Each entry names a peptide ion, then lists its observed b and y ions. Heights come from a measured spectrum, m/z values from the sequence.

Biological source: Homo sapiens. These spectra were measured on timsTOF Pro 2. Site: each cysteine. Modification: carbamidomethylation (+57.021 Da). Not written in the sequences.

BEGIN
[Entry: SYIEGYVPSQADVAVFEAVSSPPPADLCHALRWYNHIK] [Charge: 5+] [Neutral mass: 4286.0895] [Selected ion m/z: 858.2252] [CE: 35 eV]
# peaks
1. 251.103 ... 191 [b2+]
2. 364.187 ... 479 [b3+]
3. 493.229 ... 430 [b4+]
4. 508.775 ... 86 [y7++]
5. 511.299 ... 225 [y4+]
6. 550.251 ... 143 [b5+]
7. 669.365 ... 103 [y10++]
8. 674.362 ... 133 [y5+]
9. 713.314 ... 594 [b6+]
10. 749.380 ... 192 [y11++]
11. 812.383 ... 1000 [b7+]
12. 860.441 ... 229 [y6+]
13. 863.436 ... 180 [y13++]
14. 909.435 ... 73 [b8+]
15. 947.481 ... 276 [y15++]
16. 996.007 ... 547 [y16++]
17. 996.467 ... 105 [b9+]
18. 1044.533 ... 699 [y17++]
19. 1088.049 ... 276 [y18++]
20. 1124.526 ... 135 [b10+]
21. 1131.565 ... 549 [y19++]
22. 1181.100 ... 201 [y20++]
23. 1195.563 ... 108 [b11+]
24. 1216.618 ... 171 [y21++]
25. 1281.140 ... 175 [y22++]
26. 1310.590 ... 187 [b12+]
27. 1354.674 ... 222 [y23++]
28. 1409.658 ... 131 [b13+]
29. 1480.695 ... 51 [b14+]
30. 1579.742 ... 54 [b30++]
31. 1579.764 ... 89 [b15+]
END

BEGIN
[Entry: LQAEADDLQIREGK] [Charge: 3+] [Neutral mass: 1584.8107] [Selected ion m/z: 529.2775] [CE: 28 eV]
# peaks
1. 242.150 ... 253 [b2+]
2. 301.685 ... 208 [y5++]
3. 422.256 ... 197 [y7++]
4. 442.230 ... 321 [b4+]
5. 479.769 ... 168 [y8++]
6. 489.278 ... 175 [y4+]
7. 537.283 ... 173 [y9++]
8. 572.801 ... 249 [y10++]
9. 602.362 ... 343 [y5+]
10. 637.323 ... 162 [y11++]
11. 672.841 ... 1000 [y12++]
12. 720.360 ... 168 [b13++]
13. 730.421 ... 240 [y6+]
14. 736.871 ... 487 [y13++]
15. 743.321 ... 168 [b7+]
16. 843.505 ... 85 [y7+]
17. 958.532 ... 474 [y8+]
18. 1073.559 ... 78 [y9+]
19. 1144.596 ... 78 [y10+]
20. 1273.638 ... 72 [y11+]
END

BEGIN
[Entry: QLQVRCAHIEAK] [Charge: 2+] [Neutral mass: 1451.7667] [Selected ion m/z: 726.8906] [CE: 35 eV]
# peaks
1. 347.193 ... 1000 [y3+]
2. 597.336 ... 471 [y5+]
3. 668.373 ... 72 [y6+]
4. 856.446 ... 59 [b7+]
5. 984.504 ... 294 [y8+]
6. 993.505 ... 601 [b8+]
7. 1083.573 ... 288 [y9+]
8. 1106.589 ... 366 [b9+]
9. 1211.631 ... 425 [y10+]
10. 1235.631 ... 405 [b10+]
END

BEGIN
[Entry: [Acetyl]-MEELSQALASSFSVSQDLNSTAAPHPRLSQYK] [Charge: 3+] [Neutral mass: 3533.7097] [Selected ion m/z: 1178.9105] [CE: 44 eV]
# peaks
1. 432.144 ... 395 [b3+]
2. 545.228 ... 492 [b4+]
3. 563.312 ... 1000 [y9++]
4. 831.355 ... 863 [b7+]
5. 944.439 ... 677 [b8+]
6. 1007.011 ... 661 [y18++]
7. 1015.477 ... 492 [b9+]
8. 1125.616 ... 750 [y9+]
9. 1173.595 ... 476 [y21++]
10. 1217.111 ... 879 [y22++]
11. 1260.628 ... 363 [y23++]
12. 1296.146 ... 984 [y24++]
13. 1352.688 ... 298 [y25++]
14. 1388.207 ... 516 [y26++]
15. 1495.752 ... 532 [y28++]
END

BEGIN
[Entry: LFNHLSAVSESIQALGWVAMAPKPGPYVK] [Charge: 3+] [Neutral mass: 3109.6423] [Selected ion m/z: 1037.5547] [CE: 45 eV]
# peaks
1. 443.263 ... 194 [y8++]
2. 485.261 ... 492 [b9++]
3. 506.297 ... 481 [y4+]
4. 512.262 ... 395 [b4+]
5. 544.302 ... 535 [y10++]
6. 549.783 ... 849 [b10++]
7. 563.319 ... 314 [y5+]
8. 579.821 ... 279 [y11++]
9. 593.299 ... 496 [b11++]
10. 625.346 ... 768 [b5+]
11. 629.355 ... 992 [y12++]
12. 660.372 ... 670 [y6+]
13. 712.378 ... 306 [b6+]
14. 713.870 ... 345 [b13++]
15. 722.394 ... 585 [y13++]
16. 749.388 ... 612 [b14++]
17. 750.905 ... 147 [y14++]
18. 783.415 ... 244 [b7+]
19. 805.930 ... 337 [b15++]
20. 807.447 ... 357 [y15++]
21. 834.441 ... 364 [b16++]
22. 842.966 ... 310 [y16++]
23. 882.483 ... 756 [b8+]
24. 885.519 ... 926 [y8+]
25. 927.481 ... 430 [b17++]
26. 956.556 ... 542 [y9+]
27. 963.537 ... 89 [y18++]
28. 969.515 ... 271 [b9+]
29. 977.015 ... 411 [b18++]
30. 1007.053 ... 310 [y19++]
31. 1012.534 ... 256 [b19++]
32. 1071.574 ... 190 [y20++]
33. 1087.597 ... 667 [y10+]
34. 1098.558 ... 260 [b10+]
35. 1113.572 ... 376 [b21++]
36. 1115.090 ... 450 [y21++]
37. 1158.634 ... 349 [y11+]
38. 1162.099 ... 384 [b22++]
39. 1164.625 ... 1000 [y22++]
40. 1185.590 ... 174 [b11+]
41. 1200.143 ... 291 [y23++]
42. 1226.146 ... 391 [b23++]
43. 1243.659 ... 593 [y24++]
44. 1257.702 ... 388 [y12+]
45. 1298.674 ... 171 [b12+]
46. 1300.201 ... 240 [y25++]
47. 1368.731 ... 209 [y26++]
48. 1426.733 ... 182 [b13+]
49. 1443.782 ... 236 [y13+]
50. 1497.770 ... 267 [b14+]
51. 1500.803 ... 221 [y14+]
52. 1610.854 ... 295 [b15+]
53. 1667.875 ... 182 [b16+]
54. 1684.924 ... 217 [y16+]
END

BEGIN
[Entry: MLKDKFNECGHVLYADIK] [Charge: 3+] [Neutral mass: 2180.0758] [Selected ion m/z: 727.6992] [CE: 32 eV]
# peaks
1. 260.197 ... 407 [y2+]
2. 375.224 ... 357 [y3+]
3. 446.261 ... 222 [y4+]
4. 479.771 ... 385 [y8++]
5. 488.254 ... 326 [b4+]
6. 583.770 ... 398 [b9++]
7. 588.298 ... 100 [y10++]
8. 609.324 ... 181 [y5+]
9. 652.819 ... 457 [y11++]
10. 680.810 ... 357 [b11++]
11. 722.408 ... 421 [y6+]
12. 730.345 ... 294 [b12++]
13. 763.417 ... 244 [b6+]
14. 786.887 ... 539 [b13++]
15. 821.477 ... 317 [y7+]
16. 847.422 ... 335 [y14++]
17. 868.418 ... 394 [b14++]
18. 903.937 ... 543 [b15++]
19. 904.935 ... 330 [y15++]
20. 958.536 ... 403 [y8+]
21. 961.450 ... 1000 [b16++]
22. 968.983 ... 620 [y16++]
23. 1006.503 ... 362 [b8+]
24. 1017.992 ... 421 [b17++]
25. 1025.525 ... 421 [y17++]
26. 1166.533 ... 271 [b9+]
27. 1223.555 ... 357 [b10+]
END

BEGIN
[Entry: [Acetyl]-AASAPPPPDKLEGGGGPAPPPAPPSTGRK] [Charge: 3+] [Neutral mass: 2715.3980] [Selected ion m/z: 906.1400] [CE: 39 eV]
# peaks
1. 343.161 ... 638 [b4+]
2. 504.285 ... 655 [y10++]
3. 537.267 ... 870 [b6+]
4. 552.812 ... 955 [y11++]
5. 608.814 ... 136 [b12++]
6. 806.902 ... 757 [b18++]
7. 910.510 ... 288 [y9+]
8. 1104.616 ... 119 [y11+]
9. 1187.629 ... 1000 [y25++]
10. 1223.148 ... 520 [y26++]
11. 1443.770 ... 51 [y16+]
END